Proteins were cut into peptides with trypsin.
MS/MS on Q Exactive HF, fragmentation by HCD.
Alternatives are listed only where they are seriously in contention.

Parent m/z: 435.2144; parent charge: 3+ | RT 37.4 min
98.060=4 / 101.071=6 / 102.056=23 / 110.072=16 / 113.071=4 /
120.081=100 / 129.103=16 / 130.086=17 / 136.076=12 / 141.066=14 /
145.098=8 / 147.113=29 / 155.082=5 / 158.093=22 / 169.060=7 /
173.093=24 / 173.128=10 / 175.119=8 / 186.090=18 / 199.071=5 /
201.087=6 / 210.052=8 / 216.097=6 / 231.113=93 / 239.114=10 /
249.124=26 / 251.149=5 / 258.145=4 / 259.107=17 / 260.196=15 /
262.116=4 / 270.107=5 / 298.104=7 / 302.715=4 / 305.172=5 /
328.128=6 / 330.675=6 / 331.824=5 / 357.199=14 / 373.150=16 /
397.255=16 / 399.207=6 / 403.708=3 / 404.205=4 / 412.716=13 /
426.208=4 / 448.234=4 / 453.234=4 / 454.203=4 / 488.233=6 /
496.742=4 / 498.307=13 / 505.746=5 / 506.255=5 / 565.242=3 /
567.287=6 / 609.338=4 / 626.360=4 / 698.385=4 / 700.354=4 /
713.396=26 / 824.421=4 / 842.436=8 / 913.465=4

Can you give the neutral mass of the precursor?
1302.621 Da, obtained as 3 × (m/z − 1.00728).

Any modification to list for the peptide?
Modifications to report: none.

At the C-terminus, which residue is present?
Lysine (K)

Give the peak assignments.
147.113 -> y1 +K; 260.196 -> y2 +L; 397.255 -> y3 +H; 498.307 -> y4 +T; 626.360 -> y5 +Q; 713.396 -> y6 +S; 357.199 -> y6(2+); 842.436 -> y7 +E; 913.465 -> y8 +A; 129.103 -> y1-18; 130.086 -> y1-17; 609.338 -> y5-17; 305.172 -> y5-17(2+); 824.421 -> y7-18; 412.716 -> y7-18(2+); 448.234 -> y8-18(2+); 505.746 -> y9-17(2+); 259.107 -> b2-18; 373.150 -> b3-18; 102.056 -> a1; 249.124 -> a2; 173.093 -> AE-28 internal; 201.087 -> AE internal; 216.097 -> SQ internal; 239.114 -> TH internal; 251.149 -> HL internal; 262.116 -> FN internal; 454.203 -> SQTH internal; 101.071 -> imm. Q; 110.072 -> imm. H; 120.081 -> imm. F

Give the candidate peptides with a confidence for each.
EFNAESQTHLK (confidence 99%)